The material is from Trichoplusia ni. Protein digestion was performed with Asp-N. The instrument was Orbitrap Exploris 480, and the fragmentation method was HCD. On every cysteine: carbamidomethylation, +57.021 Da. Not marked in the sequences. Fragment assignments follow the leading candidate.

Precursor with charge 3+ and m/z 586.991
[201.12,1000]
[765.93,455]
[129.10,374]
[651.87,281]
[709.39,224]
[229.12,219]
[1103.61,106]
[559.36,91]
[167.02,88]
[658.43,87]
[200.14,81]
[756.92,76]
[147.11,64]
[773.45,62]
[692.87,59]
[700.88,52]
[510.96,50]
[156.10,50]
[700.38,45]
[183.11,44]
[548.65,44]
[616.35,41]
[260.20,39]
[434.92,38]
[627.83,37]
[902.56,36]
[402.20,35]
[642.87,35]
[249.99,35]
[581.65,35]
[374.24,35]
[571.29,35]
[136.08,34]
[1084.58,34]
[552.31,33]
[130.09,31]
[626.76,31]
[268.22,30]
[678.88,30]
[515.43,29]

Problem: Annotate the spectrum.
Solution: 147.11 (y1), 260.20 (y2), 374.24 (y3), 559.36 (y5), 658.43 (y6), 773.45 (y7), 1103.61 (y10), 552.31 (y10++), 616.35 (y11++), 651.87 (y12++), 709.39 (y13++), 765.93 (y14++), 510.96 (y14+++), 548.65 (y15+++), 229.12 (b2), 129.10 (y1-H2O), 130.09 (y1-NH3), 642.87 (y12-H2O++), 700.38 (y13-H2O++), 700.88 (y13-NH3++), 756.92 (y14-H2O++), 201.12 (a2), 200.14 (internal AK), 402.20 (internal DAKS)

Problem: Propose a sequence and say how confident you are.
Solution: DILDAKSDKDVGKNIK - near certain